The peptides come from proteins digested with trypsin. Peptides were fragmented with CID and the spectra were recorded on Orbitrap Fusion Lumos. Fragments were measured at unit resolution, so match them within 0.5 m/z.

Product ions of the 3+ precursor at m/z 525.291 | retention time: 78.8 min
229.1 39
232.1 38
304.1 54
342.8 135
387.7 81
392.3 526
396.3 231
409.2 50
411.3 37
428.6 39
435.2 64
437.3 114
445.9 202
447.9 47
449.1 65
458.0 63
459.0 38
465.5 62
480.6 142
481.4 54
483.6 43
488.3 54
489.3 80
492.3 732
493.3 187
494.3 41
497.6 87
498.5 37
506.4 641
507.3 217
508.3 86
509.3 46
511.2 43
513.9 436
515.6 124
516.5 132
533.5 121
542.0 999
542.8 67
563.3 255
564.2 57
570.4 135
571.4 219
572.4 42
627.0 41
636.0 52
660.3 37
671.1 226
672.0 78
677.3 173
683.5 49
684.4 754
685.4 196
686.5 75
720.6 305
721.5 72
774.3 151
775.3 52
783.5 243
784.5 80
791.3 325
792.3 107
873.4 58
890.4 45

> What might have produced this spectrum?
(+229.16)-LDILVNNAGMER
Posterior probability: 0.99

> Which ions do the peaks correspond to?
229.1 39 n/a
232.1 38 n/a
304.1 54 y2
342.8 135 b4(2+)
387.7 81 n/a
392.3 526 b5(2+)
396.3 231 y7(2+)
409.2 50 n/a
411.3 37 n/a
428.6 39 n/a
435.2 64 y3
437.3 114 n/a
445.9 202 y8(2+)
447.9 47 n/a
449.1 65 n/a
458.0 63 n/a
459.0 38 n/a
465.5 62 n/a
480.6 142 n/a
481.4 54 n/a
483.6 43 n/a
488.3 54 n/a
489.3 80 n/a
492.3 732 y4
493.3 187 y4 13C
494.3 41 n/a
497.6 87 n/a
498.5 37 n/a
506.4 641 b7(2+)
507.3 217 n/a
508.3 86 n/a
509.3 46 n/a
511.2 43 n/a
513.9 436 n/a
515.6 124 n/a
516.5 132 n/a
533.5 121 n/a
542.0 999 b8(2+)
542.8 67 n/a
563.3 255 y5
564.2 57 y5 13C
570.4 135 b9(2+)
571.4 219 b3
572.4 42 b3 13C
627.0 41 n/a
636.0 52 b10(2+)
660.3 37 y6-17
671.1 226 n/a
672.0 78 n/a
677.3 173 y6
683.5 49 n/a
684.4 754 b4
685.4 196 b4 13C
686.5 75 n/a
720.6 305 n/a
721.5 72 n/a
774.3 151 y7-17
775.3 52 y7-17 13C
783.5 243 b5
784.5 80 b5 13C
791.3 325 y7
792.3 107 y7 13C
873.4 58 y8-17
890.4 45 y8

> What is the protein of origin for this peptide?
3-oxoacyl-(Acyl-carrier protein) reductase (dhg2, Q8KPV3), residues 95 to 106.

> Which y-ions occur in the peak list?
y2, y3, y4, y5, y6, y7 and y8.

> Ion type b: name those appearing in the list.
b3, b4, b5, b7, b8, b9 and b10.